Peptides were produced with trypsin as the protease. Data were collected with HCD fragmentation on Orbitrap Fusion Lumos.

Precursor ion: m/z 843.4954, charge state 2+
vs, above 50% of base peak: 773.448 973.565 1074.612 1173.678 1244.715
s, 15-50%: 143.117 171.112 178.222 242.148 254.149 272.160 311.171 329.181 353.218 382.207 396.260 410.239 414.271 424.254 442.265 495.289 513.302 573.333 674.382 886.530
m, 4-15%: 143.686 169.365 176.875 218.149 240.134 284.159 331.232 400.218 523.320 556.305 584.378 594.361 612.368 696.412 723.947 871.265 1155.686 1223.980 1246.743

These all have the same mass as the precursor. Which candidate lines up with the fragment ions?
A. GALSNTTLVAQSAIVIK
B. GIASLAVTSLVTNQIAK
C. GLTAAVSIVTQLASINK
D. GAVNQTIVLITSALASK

Option B, GIASLAVTSLVTNQIAK.

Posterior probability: 0.99
Explained peaks: y(2) 218.149; y(3) 331.232; y(5) 573.333; y(6) 674.382; y(7) 773.448; y(8) 886.530; y(9) 973.565; y(10) 1074.612; y(11) 1173.678; y(12) 1244.715; b(2) 171.112; b(3) 242.148; b(4) 329.181; b(5) 442.265; b(6) 513.302; b(7) 612.368; y(5)-NH3 556.305; b(4)-H2O 311.171; b(5)-H2O 424.254; b(6)-H2O 495.289; b(7)-H2O 594.361; a(2) 143.117; a(5) 414.271; a(7) 584.378; int. IAS-H2O 254.149; int. IAS 272.160